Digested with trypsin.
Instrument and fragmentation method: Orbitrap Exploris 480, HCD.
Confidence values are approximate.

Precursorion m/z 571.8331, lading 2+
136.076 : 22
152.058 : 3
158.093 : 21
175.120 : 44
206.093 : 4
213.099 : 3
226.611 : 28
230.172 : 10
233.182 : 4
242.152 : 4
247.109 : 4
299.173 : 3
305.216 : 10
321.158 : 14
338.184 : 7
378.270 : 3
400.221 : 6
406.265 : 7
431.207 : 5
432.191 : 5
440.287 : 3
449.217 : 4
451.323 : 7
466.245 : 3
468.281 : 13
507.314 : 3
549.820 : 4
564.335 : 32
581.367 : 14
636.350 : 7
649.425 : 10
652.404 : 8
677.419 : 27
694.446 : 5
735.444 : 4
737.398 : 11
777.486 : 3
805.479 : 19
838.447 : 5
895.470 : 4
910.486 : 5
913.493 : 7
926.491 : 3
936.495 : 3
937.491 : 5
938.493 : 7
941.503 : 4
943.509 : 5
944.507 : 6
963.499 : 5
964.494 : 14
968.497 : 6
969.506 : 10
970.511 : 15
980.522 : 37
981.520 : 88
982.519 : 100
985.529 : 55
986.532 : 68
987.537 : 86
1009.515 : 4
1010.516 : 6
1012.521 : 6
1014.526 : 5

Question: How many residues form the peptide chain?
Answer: Number of residues: 7.

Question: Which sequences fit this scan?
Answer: (tmtpro)-TTGLQYR
Estimated confidence: 99%

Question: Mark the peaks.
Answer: 136.08 is imm. Y; 158.09 is y1-NH3; 175.12 is y1; 299.17 is int. GLQ; 305.22 is cleaved tag; 321.16 is y2-NH3; 338.18 is y2; 378.27 is a1; 400.22 is int. TGLQ; 406.27 is b1; 449.22 is y3-NH3; 466.25 is y3; 507.31 is b2; 564.34 is b3; 636.35 is y5; 649.43 is a4; 677.42 is b4; 737.40 is y6; 777.49 is a5; 805.48 is b5

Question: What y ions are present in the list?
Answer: y1, y2, y3, y5 and y6.